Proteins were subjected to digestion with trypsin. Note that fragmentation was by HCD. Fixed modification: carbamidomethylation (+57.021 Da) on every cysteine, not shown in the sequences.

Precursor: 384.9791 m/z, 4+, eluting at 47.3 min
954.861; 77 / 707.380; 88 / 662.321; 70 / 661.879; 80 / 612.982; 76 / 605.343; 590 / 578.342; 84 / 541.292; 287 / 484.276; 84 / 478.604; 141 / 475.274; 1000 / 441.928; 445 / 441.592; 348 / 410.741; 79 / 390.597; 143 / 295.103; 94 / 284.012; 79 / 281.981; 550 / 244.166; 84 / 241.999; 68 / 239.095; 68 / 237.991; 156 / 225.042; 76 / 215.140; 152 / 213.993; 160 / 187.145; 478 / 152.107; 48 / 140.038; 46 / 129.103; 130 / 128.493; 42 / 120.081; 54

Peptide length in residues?
Peptide length = 12 residues.

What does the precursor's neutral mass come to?
1535.887 Da, obtained as 4 × (m/z − 1.00728).

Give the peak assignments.
ion	m/z
y4	578.342
y5 +E	707.380
y6 2+ +L	410.741
y7 2+ +F	484.276
y8 2+ +N	541.292
y9 2+ +K	605.343
y10 2+ +I	661.879
y10 3+	441.592
y11 3+ +T	475.274
b2 +LT	215.140
y1-H2O	129.103
a2	187.145
imm F	120.081
y10 3+ isotope	441.928

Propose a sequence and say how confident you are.
LTIKNFLEFQRK [99%]